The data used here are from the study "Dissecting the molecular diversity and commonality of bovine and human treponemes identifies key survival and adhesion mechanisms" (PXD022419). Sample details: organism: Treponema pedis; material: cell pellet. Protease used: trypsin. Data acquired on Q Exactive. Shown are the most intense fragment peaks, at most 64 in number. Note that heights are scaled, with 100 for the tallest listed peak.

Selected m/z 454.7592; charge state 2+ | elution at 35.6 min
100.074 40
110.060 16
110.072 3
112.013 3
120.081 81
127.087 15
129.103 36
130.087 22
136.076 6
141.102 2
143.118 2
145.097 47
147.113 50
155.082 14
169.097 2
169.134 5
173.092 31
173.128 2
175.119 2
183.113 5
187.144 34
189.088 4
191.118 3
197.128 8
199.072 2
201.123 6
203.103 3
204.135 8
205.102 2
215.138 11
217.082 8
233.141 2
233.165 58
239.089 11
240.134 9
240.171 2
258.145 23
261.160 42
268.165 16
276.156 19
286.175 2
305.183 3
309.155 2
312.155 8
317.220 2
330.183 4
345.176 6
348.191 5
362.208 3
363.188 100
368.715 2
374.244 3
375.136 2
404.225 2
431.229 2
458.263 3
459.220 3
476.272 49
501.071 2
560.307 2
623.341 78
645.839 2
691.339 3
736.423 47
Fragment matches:
m/z 120.081: F immonium
m/z 129.103: y1-H2O
m/z 130.087: y1-NH3
m/z 145.097: a2
m/z 147.113: y1
m/z 155.082: b2-H2O
m/z 173.092: b2
m/z 173.128: int. IS-CO
m/z 183.113: int. IS-H2O
m/z 187.144: int. TL-CO
m/z 189.088: int. SE-CO
m/z 197.128: int. TL-H2O
m/z 199.072: int. SE-H2O
m/z 201.123: int. IS
m/z 215.138: int. TL
m/z 217.082: int. SE
m/z 233.165: int. LF-CO
m/z 258.145: y2-H2O
m/z 261.160: int. LF
m/z 268.165: b3-H2O
m/z 276.156: y2
m/z 286.175: b3
m/z 330.183: int. FIS-H2O
m/z 345.176: y3-H2O
m/z 348.191: int. FIS
m/z 362.208: int. TLF
m/z 363.188: y3
m/z 368.715: y6^2
m/z 374.244: int. LFI
m/z 458.263: y4-H2O
m/z 476.272: y4
m/z 623.341: y5
m/z 736.423: y6
Leading candidate: ATLFISEK
ID confidence: 99%
PTMs: none
Formula: C42H69N9O13
Precursor mass error: +2.6 ppm
Bond coverage: 6 of 7
Precursor neutral mass: 907.504 Da
Order not shown by the fragments: A1-T2